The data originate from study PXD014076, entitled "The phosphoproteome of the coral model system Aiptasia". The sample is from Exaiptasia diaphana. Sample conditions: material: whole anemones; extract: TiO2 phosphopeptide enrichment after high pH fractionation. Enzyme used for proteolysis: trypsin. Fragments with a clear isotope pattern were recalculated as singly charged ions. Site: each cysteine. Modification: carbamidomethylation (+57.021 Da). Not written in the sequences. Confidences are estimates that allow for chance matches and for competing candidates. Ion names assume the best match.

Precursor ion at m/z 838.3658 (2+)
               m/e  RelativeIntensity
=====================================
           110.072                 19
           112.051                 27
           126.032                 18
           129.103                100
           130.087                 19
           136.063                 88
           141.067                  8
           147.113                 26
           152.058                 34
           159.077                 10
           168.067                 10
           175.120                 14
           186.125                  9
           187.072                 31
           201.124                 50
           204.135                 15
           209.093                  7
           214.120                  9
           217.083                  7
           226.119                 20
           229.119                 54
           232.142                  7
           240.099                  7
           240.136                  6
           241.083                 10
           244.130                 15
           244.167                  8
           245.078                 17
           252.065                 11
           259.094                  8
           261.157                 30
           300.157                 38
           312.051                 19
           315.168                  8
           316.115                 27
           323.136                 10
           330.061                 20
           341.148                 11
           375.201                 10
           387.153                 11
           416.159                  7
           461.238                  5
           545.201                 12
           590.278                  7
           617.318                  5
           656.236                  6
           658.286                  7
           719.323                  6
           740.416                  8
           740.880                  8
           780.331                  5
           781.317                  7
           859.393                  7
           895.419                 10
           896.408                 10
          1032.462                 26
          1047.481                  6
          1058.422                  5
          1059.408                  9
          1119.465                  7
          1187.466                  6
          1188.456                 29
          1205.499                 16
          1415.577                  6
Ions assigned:
147.11 y1+ +K
261.16 y2+ +N
375.20 y3+ +N
895.42 y7+
187.07 b2+ +AD
316.12 b3+ +E
387.15 b4+ +A
781.32 b7+ +Q(+0.98)QH
1059.41 b9+ +YD
1188.46 b10+ +E
1415.58 b12+ +IN
129.10 y1-H2O+
130.09 y1-NH3+
244.13 y2-NH3+
159.08 a2+
416.16 internal HYD
545.20 internal HYDE
110.07 immonium H
Possible sequences:
1. ADEAQ(+0.98)QHYDEINNK, probability 0.50
2. ADEAQQ(+0.98)HYDEINNK, probability 0.45
Protein match: Tropomyosin (A0A913Y901); Species: Exaiptasia diaphana